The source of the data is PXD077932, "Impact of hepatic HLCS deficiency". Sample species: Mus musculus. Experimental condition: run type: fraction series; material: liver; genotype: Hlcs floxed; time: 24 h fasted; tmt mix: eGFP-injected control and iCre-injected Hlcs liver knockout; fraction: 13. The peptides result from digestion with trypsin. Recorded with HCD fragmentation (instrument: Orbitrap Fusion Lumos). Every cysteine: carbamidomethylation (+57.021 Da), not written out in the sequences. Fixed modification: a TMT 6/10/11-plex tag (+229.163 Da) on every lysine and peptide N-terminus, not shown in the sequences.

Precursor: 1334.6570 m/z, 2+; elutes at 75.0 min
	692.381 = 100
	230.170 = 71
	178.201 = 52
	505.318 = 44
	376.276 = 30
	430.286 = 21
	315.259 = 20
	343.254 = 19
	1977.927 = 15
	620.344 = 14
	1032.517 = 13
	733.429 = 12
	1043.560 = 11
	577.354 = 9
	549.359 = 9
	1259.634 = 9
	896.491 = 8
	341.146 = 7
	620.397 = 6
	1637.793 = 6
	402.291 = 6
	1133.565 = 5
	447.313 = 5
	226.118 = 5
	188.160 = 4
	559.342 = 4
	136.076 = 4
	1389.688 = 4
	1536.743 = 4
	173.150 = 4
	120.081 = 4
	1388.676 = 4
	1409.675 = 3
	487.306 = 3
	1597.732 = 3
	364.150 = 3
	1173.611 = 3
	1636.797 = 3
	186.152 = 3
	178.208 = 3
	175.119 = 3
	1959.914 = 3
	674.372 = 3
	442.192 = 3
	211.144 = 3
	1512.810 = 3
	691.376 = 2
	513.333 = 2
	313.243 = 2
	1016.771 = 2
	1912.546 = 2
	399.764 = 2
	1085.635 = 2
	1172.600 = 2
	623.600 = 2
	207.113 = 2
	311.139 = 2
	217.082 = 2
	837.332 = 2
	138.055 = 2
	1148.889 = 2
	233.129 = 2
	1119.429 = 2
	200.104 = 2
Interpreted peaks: y1 +K 376.28 | y2 +E 505.32 | y3 +D 620.34 | y4 +L 733.43 | y5 +Y 896.49 | y6 +F 1043.56 | y7 +E 1172.60 | y8 +S 1259.63 | y9 +E 1388.68 | y11 +TF 1636.80 | b1 +I 343.25 | b2 +S 430.29 | b3 +F 577.35 | b4 +D 692.38 | b7 +PQD 1032.52 | b8 +T 1133.57 | b10 +FE 1409.68 | y2-H2O 487.31 | y14-NH3 1959.91 | b3-H2O 559.34 | b4-H2O 674.37 | a1 315.26 | a2 402.29 | a3 549.36 | internal DT 217.08 | internal PQ 226.12 | internal FY 311.14 | internal DPQ 341.15 | internal DTF 364.15 | internal PQDT 442.19 | imm. F 120.08 | imm. Y 136.08 | cleaved tag 230.17 | y7 isotope 1173.61 | y9 isotope 1389.69 | y11 isotope 1637.79
ID: ISFDPQDTFESEFYLDEK (confidence 0.99)
Chemical formula: C117[13C]8H180N22[15N]2O40
Calculated mass: 2667.2998 Da
Share of listed intensity explained: 77%
Backbone bonds with an ion: 15 of 17
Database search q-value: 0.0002
Observed mass: 2667.299 Da
Order taken from the database: P5-D7